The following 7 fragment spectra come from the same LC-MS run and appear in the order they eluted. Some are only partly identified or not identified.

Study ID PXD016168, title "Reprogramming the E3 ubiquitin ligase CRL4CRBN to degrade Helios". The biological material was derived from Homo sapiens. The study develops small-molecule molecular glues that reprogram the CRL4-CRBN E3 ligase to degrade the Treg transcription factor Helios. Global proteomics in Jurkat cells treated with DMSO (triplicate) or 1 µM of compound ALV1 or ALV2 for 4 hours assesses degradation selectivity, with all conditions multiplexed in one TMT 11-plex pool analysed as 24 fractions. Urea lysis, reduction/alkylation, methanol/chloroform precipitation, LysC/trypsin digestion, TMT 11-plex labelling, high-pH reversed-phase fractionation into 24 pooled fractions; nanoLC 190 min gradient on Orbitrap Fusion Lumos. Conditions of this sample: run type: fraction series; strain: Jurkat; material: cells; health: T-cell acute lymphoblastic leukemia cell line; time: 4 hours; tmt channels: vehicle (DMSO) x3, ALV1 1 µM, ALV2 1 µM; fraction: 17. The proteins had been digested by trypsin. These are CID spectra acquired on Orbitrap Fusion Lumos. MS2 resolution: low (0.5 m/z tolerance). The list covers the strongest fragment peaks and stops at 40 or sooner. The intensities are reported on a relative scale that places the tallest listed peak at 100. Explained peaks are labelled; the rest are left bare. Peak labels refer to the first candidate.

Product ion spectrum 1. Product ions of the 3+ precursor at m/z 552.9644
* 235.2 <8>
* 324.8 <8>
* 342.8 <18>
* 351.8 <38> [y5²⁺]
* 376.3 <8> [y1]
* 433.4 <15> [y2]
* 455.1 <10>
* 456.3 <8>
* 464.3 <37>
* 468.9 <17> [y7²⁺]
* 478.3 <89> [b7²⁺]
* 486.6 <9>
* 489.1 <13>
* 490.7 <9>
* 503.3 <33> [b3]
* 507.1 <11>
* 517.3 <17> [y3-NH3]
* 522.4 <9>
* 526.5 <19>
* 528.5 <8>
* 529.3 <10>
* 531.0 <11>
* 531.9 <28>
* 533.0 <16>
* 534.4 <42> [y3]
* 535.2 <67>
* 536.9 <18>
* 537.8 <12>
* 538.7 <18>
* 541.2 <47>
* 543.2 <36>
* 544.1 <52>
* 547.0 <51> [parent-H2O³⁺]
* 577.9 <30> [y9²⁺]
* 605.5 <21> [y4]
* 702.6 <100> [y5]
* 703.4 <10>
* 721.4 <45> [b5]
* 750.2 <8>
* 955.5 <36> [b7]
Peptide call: [TMT6plex]-TGN[Deamidated]SMPHPATGK[TMT6plex]
Confidence: fairly high, 95%
Backbone bonds with an ion: 7 of 11 | Precursor neutral mass: 1655.871 Da

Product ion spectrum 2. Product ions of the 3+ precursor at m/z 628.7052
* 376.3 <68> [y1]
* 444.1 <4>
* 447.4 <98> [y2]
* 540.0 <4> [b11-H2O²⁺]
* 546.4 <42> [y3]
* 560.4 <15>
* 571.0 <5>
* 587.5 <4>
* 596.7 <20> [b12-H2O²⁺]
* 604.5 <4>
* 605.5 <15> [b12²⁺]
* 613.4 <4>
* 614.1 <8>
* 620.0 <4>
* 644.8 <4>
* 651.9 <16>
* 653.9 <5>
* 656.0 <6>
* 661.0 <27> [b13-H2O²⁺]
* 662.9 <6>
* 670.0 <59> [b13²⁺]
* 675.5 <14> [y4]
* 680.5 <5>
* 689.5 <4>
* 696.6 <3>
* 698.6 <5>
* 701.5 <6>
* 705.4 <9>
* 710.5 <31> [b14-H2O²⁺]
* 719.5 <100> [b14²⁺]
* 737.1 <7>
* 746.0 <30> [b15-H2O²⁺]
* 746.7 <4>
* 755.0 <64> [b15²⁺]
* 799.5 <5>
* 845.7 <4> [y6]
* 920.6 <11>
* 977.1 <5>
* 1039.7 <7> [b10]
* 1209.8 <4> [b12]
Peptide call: TVVSHSLTTLGLEVAK[TMT6plex]
Confidence: fairly high, 90%
Backbone bonds with an ion: 5 of 15 | Precursor neutral mass: 1883.094 Da

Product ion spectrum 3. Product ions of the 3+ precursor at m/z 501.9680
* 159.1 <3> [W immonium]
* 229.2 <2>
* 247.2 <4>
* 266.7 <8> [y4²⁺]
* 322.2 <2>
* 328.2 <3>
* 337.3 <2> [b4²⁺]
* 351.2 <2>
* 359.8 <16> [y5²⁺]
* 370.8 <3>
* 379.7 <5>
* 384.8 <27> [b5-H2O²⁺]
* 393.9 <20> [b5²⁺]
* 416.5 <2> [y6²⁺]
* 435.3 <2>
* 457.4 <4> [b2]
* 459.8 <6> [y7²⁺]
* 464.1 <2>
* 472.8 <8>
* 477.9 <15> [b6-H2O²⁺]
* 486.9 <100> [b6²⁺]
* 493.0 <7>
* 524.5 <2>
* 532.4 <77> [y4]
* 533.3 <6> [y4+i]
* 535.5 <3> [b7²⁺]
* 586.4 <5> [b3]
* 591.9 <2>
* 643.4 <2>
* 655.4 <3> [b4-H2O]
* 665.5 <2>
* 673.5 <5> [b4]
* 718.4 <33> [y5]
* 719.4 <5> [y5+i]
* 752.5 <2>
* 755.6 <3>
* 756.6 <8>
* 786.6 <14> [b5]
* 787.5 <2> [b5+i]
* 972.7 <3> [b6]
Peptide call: K[TMT6plex]VESLWPIFR
Confidence: fairly high, 95%
Backbone bonds with an ion: 6 of 9 | Precursor neutral mass: 1502.882 Da

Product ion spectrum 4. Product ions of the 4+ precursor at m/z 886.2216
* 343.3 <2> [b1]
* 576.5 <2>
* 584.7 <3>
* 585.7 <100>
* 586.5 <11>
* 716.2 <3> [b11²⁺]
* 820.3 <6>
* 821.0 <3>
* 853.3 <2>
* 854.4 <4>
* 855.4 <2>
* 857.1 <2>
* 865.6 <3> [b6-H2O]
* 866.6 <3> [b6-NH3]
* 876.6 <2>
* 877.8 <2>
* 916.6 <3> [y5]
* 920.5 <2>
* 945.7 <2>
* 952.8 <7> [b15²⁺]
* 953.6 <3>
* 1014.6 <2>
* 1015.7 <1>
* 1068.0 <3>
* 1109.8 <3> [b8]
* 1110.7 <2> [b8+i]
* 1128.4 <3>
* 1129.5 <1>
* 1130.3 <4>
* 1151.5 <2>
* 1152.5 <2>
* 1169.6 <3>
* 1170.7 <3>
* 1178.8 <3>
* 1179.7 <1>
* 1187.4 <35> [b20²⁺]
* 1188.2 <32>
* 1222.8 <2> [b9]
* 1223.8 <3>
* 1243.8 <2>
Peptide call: [TMT6plex]-IPEQSVLLLHAC[Trioxidation]AHNPTGVDPRPEQWK[TMT6plex]
Confidence: very low, 35%
Precursor neutral mass: 3540.857 Da

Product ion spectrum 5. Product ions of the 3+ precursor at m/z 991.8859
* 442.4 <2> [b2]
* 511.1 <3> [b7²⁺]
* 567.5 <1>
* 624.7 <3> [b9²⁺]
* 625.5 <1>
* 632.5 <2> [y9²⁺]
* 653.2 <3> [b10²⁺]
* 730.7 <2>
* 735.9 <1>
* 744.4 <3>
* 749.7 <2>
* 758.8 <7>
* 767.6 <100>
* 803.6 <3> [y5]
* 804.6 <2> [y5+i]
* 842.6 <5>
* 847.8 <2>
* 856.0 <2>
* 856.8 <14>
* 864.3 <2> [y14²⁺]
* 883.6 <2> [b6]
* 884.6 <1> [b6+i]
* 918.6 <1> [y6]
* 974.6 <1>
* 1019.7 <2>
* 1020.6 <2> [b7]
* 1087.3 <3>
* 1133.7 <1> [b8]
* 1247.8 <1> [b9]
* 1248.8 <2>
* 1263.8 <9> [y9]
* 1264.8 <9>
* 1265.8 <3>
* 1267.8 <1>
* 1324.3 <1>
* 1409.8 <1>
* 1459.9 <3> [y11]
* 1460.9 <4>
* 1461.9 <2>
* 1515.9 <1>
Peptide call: [TMT6plex]-VIPSQEHLNGPLPVPFTN[Deamidated]GEIQK[TMT6plex]
Confidence: fairly high, 90%
Close rivals: [TMT6plex]-VIPSQEHLNGPLPVPFTNGEIQ[Deamidated]K[TMT6plex] (very low, 10%)
Backbone bonds with an ion: 10 of 22 | Precursor neutral mass: 2972.636 Da

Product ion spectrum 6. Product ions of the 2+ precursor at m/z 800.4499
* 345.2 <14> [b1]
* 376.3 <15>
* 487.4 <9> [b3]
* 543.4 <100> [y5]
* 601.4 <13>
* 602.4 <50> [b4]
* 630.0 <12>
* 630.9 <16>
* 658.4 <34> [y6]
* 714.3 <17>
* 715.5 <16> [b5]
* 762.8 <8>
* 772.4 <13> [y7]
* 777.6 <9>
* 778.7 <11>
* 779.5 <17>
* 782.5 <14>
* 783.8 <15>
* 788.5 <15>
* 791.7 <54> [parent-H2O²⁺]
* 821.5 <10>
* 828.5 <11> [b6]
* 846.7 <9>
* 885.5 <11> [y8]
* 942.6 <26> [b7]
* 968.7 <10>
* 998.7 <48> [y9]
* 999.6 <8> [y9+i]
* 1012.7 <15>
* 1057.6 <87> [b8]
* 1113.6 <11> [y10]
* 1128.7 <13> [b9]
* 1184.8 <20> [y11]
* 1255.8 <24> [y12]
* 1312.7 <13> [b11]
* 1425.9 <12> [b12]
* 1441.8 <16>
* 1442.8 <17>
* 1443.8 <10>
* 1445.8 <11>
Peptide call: [TMT6plex]-DAAN[Deamidated]LLNDALAIR
Confidence: high, 99%
Backbone bonds with an ion: 11 of 12 | Precursor neutral mass: 1598.885 Da

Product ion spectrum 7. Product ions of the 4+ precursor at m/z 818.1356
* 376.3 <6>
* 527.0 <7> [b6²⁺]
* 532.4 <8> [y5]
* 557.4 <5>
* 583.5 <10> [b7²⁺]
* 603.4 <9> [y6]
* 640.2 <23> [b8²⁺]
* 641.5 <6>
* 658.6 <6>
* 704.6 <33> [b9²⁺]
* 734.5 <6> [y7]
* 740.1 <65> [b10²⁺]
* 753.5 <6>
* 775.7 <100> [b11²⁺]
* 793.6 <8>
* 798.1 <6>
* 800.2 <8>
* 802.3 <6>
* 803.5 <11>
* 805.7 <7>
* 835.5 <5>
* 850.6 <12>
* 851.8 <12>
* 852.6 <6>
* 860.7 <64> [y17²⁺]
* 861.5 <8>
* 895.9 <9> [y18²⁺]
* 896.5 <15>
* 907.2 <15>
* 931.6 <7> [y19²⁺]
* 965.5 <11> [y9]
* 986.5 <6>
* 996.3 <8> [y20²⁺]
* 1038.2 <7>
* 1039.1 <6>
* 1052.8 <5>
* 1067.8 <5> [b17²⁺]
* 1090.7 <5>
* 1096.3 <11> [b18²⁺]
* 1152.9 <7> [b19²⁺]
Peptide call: [TMT6plex]-HFQSYC[Carbamidomethyl]LLEAAPGPEGFGLC[Carbamidomethyl]AMANGEGR as its M+1 isotope
Confidence: high, 98%
Backbone bonds with an ion: 12 of 27 | Precursor neutral mass: 3268.513 Da (M+1 peak)